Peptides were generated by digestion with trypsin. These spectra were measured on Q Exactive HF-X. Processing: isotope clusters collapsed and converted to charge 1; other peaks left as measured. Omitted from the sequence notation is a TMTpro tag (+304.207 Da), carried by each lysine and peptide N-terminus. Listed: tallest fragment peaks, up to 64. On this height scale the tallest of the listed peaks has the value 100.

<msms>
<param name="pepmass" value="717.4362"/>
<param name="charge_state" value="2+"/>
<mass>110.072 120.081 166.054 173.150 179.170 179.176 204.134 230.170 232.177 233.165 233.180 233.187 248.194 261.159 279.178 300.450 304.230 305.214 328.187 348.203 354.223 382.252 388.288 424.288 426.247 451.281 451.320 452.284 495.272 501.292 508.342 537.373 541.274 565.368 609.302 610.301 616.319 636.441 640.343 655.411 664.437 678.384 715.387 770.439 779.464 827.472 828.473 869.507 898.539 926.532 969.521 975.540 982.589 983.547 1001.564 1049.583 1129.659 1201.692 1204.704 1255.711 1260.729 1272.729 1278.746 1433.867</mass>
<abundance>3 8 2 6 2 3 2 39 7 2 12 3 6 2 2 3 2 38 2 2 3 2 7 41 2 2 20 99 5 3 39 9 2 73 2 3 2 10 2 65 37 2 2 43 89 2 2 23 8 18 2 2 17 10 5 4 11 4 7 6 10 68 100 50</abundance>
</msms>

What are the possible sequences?
FLVDFGK
Estimated confidence: high

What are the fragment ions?
452.284 (b1); 779.464 (b4); 565.368 (b2); 655.411 (y3); 1433.867 (precursor); 770.439 (y4); 424.288 (a1); 508.342 (y2); 305.214 (intact tag); 664.437 (b3); 869.507 (y5); 451.320 (y1); 926.532 (b5); 982.589 (y6); 636.441 (a3); 983.547 (b6); 537.373 (a2); 120.081 (imm F); 898.539 (a5); 328.187 (internal LVD); 426.247 (y5-H2O(2+))

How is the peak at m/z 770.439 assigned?
The identity of the m/z 770.439 peak is y4: the last 4 residues (DFGK), charge 1+.